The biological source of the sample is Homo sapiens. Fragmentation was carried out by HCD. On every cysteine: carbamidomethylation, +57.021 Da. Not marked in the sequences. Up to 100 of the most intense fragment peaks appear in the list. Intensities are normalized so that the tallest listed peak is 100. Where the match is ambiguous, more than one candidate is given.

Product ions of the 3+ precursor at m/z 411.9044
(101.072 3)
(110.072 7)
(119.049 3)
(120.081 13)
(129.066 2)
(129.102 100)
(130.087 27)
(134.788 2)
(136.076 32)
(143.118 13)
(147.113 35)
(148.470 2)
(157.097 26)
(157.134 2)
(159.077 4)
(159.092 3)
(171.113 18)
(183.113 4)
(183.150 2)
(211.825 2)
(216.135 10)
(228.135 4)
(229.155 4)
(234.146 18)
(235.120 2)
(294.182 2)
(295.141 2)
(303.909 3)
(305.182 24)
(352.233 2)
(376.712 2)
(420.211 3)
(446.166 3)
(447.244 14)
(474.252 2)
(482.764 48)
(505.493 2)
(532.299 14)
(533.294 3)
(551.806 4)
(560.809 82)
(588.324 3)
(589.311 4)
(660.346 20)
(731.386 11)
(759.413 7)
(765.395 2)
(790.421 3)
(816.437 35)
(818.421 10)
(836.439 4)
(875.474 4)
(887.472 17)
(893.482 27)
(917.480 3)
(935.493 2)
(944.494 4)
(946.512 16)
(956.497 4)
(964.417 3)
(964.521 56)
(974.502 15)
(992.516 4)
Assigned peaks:
ion	m/z
y1	147.11
y2	234.15
y3	305.18
y4	420.21
y5	533.29
y8	893.48
y8^2+	447.24
y9	964.52
y9^2+	482.76
y10^2+	532.30
y11^2+	560.81
b2	171.11
y1-H2O	129.10
y1-NH3	130.09
y2-H2O	216.14
y8-H2O	875.47
y9-H2O	946.51
y9-NH3^2+	474.25
y11-H2O^2+	551.81
a2	143.12
AG-CO internal	101.07
AG internal	129.07
GV internal	157.10
AS internal	159.08
GVA internal	228.14
imm(F)	120.08
Ranked matches:
  IGVAGFRIDASK (tentative, 50%)
  IGVAGFRLDASK (tentative, 50%)
The sequence fits with Ile and with Leu.
Observed mass: 1232.691 Da